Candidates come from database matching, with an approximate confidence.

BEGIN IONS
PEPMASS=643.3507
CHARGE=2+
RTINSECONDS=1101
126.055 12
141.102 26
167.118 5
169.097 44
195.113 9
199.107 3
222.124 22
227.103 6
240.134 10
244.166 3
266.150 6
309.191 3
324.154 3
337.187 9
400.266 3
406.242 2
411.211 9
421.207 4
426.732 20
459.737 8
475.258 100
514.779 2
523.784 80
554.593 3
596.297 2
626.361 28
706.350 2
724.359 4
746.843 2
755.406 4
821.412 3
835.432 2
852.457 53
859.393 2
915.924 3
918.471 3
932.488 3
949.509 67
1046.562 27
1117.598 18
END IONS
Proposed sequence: APAPPPEPERPK
Certainty: 0.99
Modified residues: none; Molecular formula: C58H92N16O17; Error: +3.3 ppm; Matched intensity: 91%; Backbone bonds with an ion: 8 of 11; From protein: Myosin light chain 3 (MYL3, P08590); Taxon: Homo sapiens; Neutral mass: 1284.687 Da; Stretches of unproven order: A1-P2, P8-E9, P11-K12
Assigned peaks: 141.102 -> a2, 167.118 -> internal PP-CO, 169.097 -> b2, 195.113 -> internal PP, 199.107 -> internal PE-CO, 222.124 -> b3-H2O, 227.103 -> internal PE, 240.134 -> b3, 244.166 -> y2, 266.150 -> internal PAP, 309.191 -> a4, 324.154 -> internal PPE, 337.187 -> b4, 400.266 -> y3, 421.207 -> internal PPPE, 426.732 -> y7(2+), 475.258 -> y8(2+), 514.779 -> y9-H2O(2+), 523.784 -> y9(2+), 626.361 -> y5, 706.350 -> internal PPEPER, 755.406 -> y6, 835.432 -> y7-NH3, 852.457 -> y7, 932.488 -> y8-NH3, 949.509 -> y8, 1046.562 -> y9, 1117.598 -> y10

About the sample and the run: Source organism: Homo sapiens. Sample conditions: clinical group: histologically normal; time: adult; material: heart; extract: basic reversed-phase peptide fractionation; method: basic reversed-phase fractionation, LTQ Orbitrap Velos; fraction: 03. The experiment used HCD for fragmentation.